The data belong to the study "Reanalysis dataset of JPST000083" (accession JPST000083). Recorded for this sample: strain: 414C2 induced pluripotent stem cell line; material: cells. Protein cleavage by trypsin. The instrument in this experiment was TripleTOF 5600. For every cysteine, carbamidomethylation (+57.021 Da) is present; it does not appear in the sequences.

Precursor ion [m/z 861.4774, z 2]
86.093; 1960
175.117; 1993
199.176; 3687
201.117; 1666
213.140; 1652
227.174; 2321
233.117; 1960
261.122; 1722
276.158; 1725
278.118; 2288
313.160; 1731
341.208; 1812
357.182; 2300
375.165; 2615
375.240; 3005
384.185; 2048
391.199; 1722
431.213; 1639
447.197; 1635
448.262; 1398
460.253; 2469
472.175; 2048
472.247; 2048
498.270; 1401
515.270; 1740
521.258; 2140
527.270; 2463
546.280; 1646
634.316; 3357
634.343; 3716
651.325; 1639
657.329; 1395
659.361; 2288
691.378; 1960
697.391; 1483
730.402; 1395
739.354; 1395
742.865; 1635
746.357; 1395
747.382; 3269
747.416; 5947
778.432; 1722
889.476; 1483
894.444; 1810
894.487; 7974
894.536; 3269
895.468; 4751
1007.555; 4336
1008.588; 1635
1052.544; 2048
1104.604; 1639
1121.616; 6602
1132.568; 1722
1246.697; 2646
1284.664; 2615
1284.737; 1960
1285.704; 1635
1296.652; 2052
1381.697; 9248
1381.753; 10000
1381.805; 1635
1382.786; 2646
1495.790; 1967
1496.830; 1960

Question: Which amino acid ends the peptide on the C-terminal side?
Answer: R, arginine.

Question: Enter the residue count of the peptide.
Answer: The peptide has 15 residues.

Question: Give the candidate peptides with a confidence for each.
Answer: ILNPYNLFLSGDSLR (confidence 0.99)

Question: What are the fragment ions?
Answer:
175.117 → y1
227.174 → b2
375.165 → int. NPY
375.240 → y3
391.199 → int. YNL
472.247 → y4-H2O
634.316 → y6
1007.555 → y9
1121.616 → y10
1284.664 → y11
1381.697 → y12

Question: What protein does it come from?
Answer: Lysine-specific demethylase 5B (KDM5B, Q9UGL1), residues 178 to 192.

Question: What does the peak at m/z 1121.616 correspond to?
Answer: The peak at m/z 1121.616 belongs to y10, i.e. the last 10 residues (NLFLSGDSLR), charge 1+.